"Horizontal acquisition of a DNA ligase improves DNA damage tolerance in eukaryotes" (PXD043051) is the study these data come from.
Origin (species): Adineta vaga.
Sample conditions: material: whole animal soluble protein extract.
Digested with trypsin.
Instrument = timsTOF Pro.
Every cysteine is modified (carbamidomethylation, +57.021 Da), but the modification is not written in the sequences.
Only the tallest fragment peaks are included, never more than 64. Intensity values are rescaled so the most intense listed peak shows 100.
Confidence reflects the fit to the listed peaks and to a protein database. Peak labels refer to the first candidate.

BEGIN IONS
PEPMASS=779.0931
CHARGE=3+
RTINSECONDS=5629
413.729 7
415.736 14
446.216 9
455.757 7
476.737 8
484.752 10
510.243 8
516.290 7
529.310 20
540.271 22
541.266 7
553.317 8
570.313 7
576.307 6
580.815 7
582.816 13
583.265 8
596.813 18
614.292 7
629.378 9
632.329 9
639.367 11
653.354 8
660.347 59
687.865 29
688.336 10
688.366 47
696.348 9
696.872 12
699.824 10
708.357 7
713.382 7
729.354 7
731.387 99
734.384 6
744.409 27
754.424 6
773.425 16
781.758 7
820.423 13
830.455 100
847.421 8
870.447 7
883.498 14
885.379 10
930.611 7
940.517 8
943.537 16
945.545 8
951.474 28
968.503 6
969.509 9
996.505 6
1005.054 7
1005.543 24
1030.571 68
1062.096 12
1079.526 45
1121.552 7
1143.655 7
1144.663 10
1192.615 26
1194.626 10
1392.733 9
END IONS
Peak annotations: 830.455 = y7, 731.387 = y6, 1030.571 = y9, 660.347 = y5, 688.366 = b12-NH3^2, 1079.526 = b9, 687.865 = b12-H2O^2, 951.474 = b8, 744.409 = b13-H2O^2, 1192.615 = b10, 540.271 = b9^2, 529.310 = y4, 596.813 = b10^2, 773.425 = parent-NH3^3, 943.537 = y8, 883.498 = y15^2, 415.736 = y7^2, 820.423 = b7, 696.872 = b12^2, 1144.663 = y10 M+1, 1392.733 = b12, 653.354 = b11^2, 940.517 = y16^2, 1143.655 = y10, 713.382 = y6-H2O, 968.503 = b17^2
Interpretation: DVIQNHLMQILSIVAMEKPR, probability 99%
Modifications: none
Elemental formula: C102H175N29O29S2
Monoisotopic mass: 2334.2552 Da
Precursor neutral mass: 2334.257 Da